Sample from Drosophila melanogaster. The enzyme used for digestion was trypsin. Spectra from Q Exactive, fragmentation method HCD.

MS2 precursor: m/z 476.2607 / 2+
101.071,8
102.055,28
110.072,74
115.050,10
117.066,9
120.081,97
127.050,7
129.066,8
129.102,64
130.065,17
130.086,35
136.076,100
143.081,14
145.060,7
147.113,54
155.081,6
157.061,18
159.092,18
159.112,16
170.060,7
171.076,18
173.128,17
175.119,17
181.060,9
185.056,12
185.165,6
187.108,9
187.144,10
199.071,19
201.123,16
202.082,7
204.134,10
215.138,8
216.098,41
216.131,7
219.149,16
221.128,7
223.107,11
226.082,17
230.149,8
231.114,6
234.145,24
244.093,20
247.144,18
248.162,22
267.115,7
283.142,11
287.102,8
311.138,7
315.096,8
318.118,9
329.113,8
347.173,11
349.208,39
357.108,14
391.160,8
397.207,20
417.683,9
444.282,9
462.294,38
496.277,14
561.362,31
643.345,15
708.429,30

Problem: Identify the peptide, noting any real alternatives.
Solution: NEFVLTTK - secure, 99%

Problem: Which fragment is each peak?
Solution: 147.113 -> y1, 248.162 -> y2, 349.208 -> y3, 462.294 -> y4, 561.362 -> y5, 708.429 -> y6, 244.093 -> b2, 391.160 -> b3, 129.102 -> y1-H2O, 130.086 -> y1-NH3, 230.149 -> y2-H2O, 444.282 -> y4-H2O, 226.082 -> b2-H2O, 216.098 -> a2, 102.055 -> immonium E, 120.081 -> immonium F

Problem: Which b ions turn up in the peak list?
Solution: b2 and b3.

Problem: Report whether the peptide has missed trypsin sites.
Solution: The peptide contains none.

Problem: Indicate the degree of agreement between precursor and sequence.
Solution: Error -0.5 ppm vs. calculated m/z 476.2609.